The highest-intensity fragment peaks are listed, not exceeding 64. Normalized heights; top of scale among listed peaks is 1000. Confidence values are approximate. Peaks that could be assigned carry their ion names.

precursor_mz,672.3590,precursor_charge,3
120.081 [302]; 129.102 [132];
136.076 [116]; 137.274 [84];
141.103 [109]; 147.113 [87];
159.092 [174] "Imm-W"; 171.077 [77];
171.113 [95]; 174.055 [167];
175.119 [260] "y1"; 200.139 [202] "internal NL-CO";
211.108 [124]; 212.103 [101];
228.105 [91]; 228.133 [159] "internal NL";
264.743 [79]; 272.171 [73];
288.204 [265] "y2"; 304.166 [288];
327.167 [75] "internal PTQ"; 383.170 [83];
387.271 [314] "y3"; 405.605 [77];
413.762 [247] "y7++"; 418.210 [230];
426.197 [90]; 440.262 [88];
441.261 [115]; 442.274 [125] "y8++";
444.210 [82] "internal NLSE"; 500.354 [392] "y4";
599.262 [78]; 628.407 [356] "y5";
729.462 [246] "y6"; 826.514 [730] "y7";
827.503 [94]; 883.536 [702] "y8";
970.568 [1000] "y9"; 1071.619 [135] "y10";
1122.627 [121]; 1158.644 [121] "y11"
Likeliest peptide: IWNLSENSTSGPTQLVLR (confidence 98%)
Modified residues: none
Theoretical neutral mass: 2014.0484 Da
Mass error: +3.4 ppm
Bond coverage: 11 of 17
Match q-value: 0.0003
From protein: F-box-like/WD repeat-containing protein TBL1XR1 (Tbl1xr1, Q8BHJ5)
Residues: 195-212
Species: Mus musculus
Neutral mass: 2014.055 Da

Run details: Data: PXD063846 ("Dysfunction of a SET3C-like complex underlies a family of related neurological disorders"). Sample: Mus musculus. Recorded for this sample: strain: Flp-In T-REx 293; material: cells; genotype: TBLR1 knockout; treatment: bait: wild-type TBLR1-mCherry. Proteins were subjected to digestion with trypsin. The fragmentation method was HCD.